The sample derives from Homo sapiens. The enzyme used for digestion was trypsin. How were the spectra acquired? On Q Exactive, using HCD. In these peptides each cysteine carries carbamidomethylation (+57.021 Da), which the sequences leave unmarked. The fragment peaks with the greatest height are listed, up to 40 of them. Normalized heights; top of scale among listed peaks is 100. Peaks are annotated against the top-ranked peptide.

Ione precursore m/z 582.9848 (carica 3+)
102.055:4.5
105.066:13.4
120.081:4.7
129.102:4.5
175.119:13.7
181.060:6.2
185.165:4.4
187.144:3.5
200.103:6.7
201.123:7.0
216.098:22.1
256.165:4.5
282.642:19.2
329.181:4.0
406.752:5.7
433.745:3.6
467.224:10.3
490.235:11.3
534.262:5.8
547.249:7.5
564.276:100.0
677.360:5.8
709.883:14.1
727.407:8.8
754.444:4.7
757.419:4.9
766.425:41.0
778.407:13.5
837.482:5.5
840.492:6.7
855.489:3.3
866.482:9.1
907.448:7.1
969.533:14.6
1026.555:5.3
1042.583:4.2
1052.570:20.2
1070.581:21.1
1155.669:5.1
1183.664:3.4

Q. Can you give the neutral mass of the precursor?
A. From (m/z − 1.00728) × 3 we get 1745.933 Da.

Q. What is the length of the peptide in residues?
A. Peptide length = 14 residues.

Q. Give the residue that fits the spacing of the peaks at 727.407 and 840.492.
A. Observed 113.085, residue mass 113.084, matched to leucine or isoleucine (L/I).

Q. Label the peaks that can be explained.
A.
mz,ion
175.119,y1
467.224,y3
564.276,y4
282.642,y4++
677.360,y5
778.407,y6
907.448,y7
709.883,y11++
766.425,y12++
216.098,b2
329.181,b3
727.407,b6
840.492,b7
969.533,b8
1070.581,b9
1183.664,b10
547.249,y4-NH3
757.419,y12-H2O++
1052.570,b9-H2O
1042.583,a9
1155.669,a10
102.055,immonium E

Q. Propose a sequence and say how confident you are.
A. SQLLREIETIPYER
Estimated confidence: 99%

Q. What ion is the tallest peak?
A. At m/z 564.276: y4, corresponding to the last 4 residues (PYER), charge 1+.

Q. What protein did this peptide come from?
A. Collagen alpha-6(VI) chain (COL6A6, A6NMZ7), residues 1822 to 1835.